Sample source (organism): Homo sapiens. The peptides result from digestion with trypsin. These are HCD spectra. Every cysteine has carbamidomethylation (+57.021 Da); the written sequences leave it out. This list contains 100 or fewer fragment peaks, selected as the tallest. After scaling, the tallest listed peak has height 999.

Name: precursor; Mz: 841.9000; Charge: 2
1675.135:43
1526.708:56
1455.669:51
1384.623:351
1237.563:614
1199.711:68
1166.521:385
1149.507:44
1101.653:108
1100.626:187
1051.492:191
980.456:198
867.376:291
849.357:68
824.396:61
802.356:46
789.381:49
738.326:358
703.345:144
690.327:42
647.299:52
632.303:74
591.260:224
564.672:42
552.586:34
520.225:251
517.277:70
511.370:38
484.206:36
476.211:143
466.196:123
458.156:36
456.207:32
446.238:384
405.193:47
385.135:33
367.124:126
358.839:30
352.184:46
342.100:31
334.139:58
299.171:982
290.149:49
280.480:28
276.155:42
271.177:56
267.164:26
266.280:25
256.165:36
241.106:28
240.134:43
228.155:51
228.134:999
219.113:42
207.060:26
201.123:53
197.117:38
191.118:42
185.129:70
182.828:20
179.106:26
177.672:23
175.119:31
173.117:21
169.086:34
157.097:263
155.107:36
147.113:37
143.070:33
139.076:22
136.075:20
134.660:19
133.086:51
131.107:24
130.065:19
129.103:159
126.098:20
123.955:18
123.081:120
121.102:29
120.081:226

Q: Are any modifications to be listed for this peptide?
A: Yes. What should be reported: carbamylation on the N-terminus.

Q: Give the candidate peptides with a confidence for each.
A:
1. (+43.01)-LAAFADALEFADEEK (confidence 99%)

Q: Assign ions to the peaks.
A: {"b2+": 228.134, "b3+": 299.171, "y11+": 1237.563, "y10+": 1166.521, "b4+": 446.238, "y6+": 738.326, "y12+": 1384.623, "y7+": 867.376, "b1+": 157.097, "y4+": 520.225, "imm(F)": 120.081, "y5+": 591.260, "y8+": 980.456, "y9+": 1051.492, "a1+": 129.103, "b7+": 703.345, "b6+": 632.303, "b5+": 517.277, "AL internal": 185.129, "y7-H2O+": 849.357, "FAD internal": 334.139, "y14+": 1526.708, "a3+": 271.177, "y13+": 1455.669, "AAF internal": 290.149, "y3+": 405.193, "y10-NH3+": 1149.507, "AF-CO internal": 191.118, "y2+": 276.155, "AF internal": 219.113, "y1+": 147.113}

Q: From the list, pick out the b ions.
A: b1, b2, b3, b4, b5, b6 and b7.

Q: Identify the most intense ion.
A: m/z 228.134 is due to b2+, that is, the first 2 residues (LA), charge 1+.

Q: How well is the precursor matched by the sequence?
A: The theoretical m/z is 841.8990, which gives an error of +1.1 ppm.